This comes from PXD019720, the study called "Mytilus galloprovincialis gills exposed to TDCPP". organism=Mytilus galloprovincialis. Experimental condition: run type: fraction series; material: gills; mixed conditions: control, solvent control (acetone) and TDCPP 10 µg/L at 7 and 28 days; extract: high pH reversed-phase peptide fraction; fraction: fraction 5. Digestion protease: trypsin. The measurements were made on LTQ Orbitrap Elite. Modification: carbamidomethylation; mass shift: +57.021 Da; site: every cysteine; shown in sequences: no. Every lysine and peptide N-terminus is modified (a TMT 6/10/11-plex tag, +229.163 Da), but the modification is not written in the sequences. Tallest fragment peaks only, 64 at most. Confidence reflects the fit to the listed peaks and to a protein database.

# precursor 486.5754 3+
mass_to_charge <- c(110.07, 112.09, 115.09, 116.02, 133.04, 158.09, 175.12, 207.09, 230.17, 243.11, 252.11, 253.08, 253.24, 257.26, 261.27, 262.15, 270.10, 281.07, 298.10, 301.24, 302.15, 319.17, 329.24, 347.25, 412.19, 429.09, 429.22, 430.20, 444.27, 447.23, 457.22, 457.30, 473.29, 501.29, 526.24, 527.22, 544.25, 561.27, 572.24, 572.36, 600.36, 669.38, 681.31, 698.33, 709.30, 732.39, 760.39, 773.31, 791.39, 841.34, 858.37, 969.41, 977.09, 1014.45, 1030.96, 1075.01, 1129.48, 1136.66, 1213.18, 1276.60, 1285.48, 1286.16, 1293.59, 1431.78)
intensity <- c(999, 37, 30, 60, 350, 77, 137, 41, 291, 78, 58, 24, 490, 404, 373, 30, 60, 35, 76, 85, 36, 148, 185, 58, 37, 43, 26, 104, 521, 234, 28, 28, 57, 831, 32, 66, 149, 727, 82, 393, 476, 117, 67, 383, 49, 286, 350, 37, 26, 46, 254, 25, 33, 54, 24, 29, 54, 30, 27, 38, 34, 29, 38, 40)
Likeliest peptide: VN(deam)GVCHNQGSR (almost certain)
Mods: deamidation on N2
Calculated mass: 1456.7044 Da
Protein match: Uncharacterized protein (MGAL_10B001637, A0A8B6CB58)
Location: 217-227
Species: Mytilus galloprovincialis
Residues the ladder does not order: none
Labelled peaks:
110.07	H immonium
112.09	R-NH3 immonium
133.04	C(cam) immonium
158.09	y1-NH3
175.12	y1
230.17	cleaved tag
243.11	internal-NQ
252.11	internal-HN
262.15	y2
270.10	internal-CH-CO
298.10	internal-CH
301.24	a1
302.15	y3-NH3
319.17	y3
329.24	b1
429.22	y4-H2O
430.20	y4-NH3
444.27	b2
447.23	y4
473.29	a3
501.29	b3
544.25	y5-NH3
561.27	y5
572.36	a4
600.36	b4
681.31	y6-NH3
698.33	y6
732.39	a5
760.39	b5
841.34	y7-NH3
858.37	y7
1014.45	y9
1129.48	y10